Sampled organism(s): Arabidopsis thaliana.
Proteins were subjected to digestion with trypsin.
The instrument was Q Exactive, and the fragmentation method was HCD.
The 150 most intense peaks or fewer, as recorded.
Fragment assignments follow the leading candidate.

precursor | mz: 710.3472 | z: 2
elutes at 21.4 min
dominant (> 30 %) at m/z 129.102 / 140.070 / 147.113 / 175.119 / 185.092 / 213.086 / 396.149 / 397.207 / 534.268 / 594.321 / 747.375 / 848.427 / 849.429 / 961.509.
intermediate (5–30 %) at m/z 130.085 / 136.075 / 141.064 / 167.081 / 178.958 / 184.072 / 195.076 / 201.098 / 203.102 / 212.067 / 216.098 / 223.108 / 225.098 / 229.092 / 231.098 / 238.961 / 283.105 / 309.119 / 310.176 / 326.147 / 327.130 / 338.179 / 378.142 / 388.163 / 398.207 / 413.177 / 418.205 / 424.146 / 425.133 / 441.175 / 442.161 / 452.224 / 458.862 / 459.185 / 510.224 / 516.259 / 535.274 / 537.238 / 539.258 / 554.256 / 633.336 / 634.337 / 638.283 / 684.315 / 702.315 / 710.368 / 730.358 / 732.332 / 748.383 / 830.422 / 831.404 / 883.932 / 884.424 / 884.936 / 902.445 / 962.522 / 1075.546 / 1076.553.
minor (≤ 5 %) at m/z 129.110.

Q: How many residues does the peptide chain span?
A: Residue count: 12.

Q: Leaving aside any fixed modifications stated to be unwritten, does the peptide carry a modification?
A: The answer is no.

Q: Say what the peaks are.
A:
ion	m/z
y1	147.11
y2	310.18
y3	397.21
y4	534.27
y5	633.34
y6	747.38
y7	848.43
y8	961.51
y9	1075.55
b2	231.10
b4	459.19
y1-H2O	129.10
y1-NH3	130.09
y4-H2O	516.26
y6-NH3	730.36
y7-H2O	830.42
y7-NH3	831.40
b2-H2O	213.09
b3-H2O	327.13
b4-H2O	441.18
b4-NH3	442.16
b5-H2O	554.26
a2	203.10
internal-NN-CO	201.10
internal-TN	216.10
internal-HS	225.10
internal-NN	229.09
internal-HSY	388.16
internal-TNVH	452.22
imm(Y)	136.08
y3 M+1	398.21
y4 M+1	535.27
y5 M+1	634.34
y6 M+1	748.38
y7 M+1	849.43
y9 M+1	1076.55

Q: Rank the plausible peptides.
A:
  ETNNLTNVHSYK (99%)

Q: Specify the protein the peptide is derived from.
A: Large ribosomal subunit protein eL28z (RPL28A, O82204), residues 36 to 47.

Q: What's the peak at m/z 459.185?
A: It is b4 at m/z 459.185: the first 4 residues (ETNN), charge 1+.

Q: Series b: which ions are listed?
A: b2 and b4.